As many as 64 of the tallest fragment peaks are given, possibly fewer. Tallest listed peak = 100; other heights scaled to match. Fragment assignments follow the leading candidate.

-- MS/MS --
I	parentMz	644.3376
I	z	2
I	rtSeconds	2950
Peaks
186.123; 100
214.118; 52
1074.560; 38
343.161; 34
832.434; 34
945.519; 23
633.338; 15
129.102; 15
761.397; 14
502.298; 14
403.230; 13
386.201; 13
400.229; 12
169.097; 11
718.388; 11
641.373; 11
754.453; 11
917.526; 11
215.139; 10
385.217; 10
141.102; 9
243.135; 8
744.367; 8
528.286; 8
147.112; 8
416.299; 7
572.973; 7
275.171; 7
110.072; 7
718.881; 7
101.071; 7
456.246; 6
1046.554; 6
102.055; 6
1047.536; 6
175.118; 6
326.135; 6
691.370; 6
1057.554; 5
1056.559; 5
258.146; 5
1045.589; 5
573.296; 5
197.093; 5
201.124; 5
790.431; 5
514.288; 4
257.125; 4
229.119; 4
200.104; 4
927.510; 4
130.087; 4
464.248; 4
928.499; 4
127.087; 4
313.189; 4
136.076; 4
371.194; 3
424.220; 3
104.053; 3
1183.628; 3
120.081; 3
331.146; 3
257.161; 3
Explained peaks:
y1 +K	147.112
y2 +Q	275.171
y3 +Q	403.230
y4 +V	502.298
y5 +M	633.338
y6 +Q	761.397
y7 +A	832.434
y8 +L	945.519
y9 +E	1074.560
b2 +NV	214.118
b3 +E	343.161
b4 +L	456.246
y1-H2O	129.102
y1-NH3	130.087
y2-H2O	257.161
y2-NH3	258.146
y3-H2O	385.217
y3-NH3	386.201
y6-NH3	744.367
y8-NH3	928.499
y9-H2O	1056.559
b2-NH3	197.093
b3-NH3	326.135
a2	186.123
AQ internal	200.104
VE-CO internal	201.124
EL-CO internal	215.139
VE internal	229.119
EL internal	243.135
QQ internal	257.125
LAQ internal	313.189
AQM internal	331.146
imm. Q	101.071
imm. E	102.055
imm. M	104.053
y9-H2O iso1	1057.554
Hits:
1. NVELAQMVQQK - 0.99
Molecular formula: C54H94N16O18S
Intensity explained: 73%
Cleavages seen: 9 of 10
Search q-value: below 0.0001
Source protein: Protein ROP (100119538, A0A7M7LJ98)
Observed mass: 1286.661 Da
Order not shown by the fragments: N1-V2

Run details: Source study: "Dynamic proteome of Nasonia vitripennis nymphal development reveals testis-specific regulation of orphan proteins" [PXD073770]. The biological source of the sample is Nasonia vitripennis. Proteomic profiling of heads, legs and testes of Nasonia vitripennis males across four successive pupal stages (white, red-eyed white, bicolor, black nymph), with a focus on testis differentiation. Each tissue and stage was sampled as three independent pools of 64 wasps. The protease used was trypsin. Recorded on Q Exactive HF.